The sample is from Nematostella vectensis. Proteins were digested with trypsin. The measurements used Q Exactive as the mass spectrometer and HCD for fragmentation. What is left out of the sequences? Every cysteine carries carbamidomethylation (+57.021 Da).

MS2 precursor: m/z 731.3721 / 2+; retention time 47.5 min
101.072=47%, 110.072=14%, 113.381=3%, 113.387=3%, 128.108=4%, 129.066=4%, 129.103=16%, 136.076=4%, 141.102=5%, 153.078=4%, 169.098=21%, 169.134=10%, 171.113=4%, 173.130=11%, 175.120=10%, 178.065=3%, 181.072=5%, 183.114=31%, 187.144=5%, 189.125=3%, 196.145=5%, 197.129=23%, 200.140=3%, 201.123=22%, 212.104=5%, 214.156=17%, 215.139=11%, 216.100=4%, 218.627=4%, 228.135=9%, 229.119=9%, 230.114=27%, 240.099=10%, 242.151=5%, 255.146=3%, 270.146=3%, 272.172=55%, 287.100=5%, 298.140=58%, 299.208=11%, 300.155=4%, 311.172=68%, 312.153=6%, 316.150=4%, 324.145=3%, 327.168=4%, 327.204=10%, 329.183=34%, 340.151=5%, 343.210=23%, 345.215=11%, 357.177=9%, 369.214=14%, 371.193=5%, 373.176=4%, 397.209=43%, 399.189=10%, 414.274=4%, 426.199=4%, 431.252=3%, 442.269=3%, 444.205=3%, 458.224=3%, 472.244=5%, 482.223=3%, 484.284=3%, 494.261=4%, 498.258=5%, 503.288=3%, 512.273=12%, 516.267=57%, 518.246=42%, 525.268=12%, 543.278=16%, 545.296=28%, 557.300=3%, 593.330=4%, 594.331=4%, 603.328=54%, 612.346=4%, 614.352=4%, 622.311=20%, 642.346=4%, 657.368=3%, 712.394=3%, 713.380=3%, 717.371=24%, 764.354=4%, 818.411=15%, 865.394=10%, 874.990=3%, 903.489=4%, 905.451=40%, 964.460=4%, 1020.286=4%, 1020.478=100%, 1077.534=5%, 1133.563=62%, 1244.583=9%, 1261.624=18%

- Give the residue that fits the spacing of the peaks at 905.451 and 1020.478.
  A residue mass of 115.027, that of aspartate (D), matches the observed gap of 115.027.

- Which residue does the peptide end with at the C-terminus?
  Arginine, R.

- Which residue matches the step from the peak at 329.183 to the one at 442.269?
  The distance between the peaks is 113.086, which fits the residue mass of leucine or isoleucine (L/I), 113.084.

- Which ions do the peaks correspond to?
  175.120 is y1+ +R, 272.172 is y2+ +P, 343.210 is y3+ +A, 603.328 is y5+ +PY, 717.371 is y6+ +N, 818.411 is y7+ +T, 905.451 is y8+ +S, 1020.478 is y9+ +D, 1133.563 is y10+ +I, 1261.624 is y11+ +Q, 201.123 is b2+ +VT, 329.183 is b3+ +Q, 442.269 is b4+ +I, 557.300 is b5+ +D, 255.146 is y2-NH3+, 1244.583 is y11-NH3+, 622.311 is y11-H2O++, 183.114 is b2-H2O+, 311.172 is b3-H2O+, 312.153 is b3-NH3+, 173.130 is a2+, 414.274 is a4+, 141.102 is internal AP-CO, 169.098 is internal AP, 212.104 is internal NP, 214.156 is internal QI-CO, 216.100 is internal TN, 229.119 is internal ID, 230.114 is internal TQ, 242.151 is internal QI, 298.140 is internal IDS-H2O, 316.150 is internal IDS, 357.177 is internal QID, 458.224 is internal TQID, 101.072 is Q immonium, 136.076 is Y immonium

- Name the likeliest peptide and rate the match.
  VTQIDSTNPYAPR (confident, 99%)

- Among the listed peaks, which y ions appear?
  y1, y2, y3, y5, y6, y7, y8, y9, y10 and y11.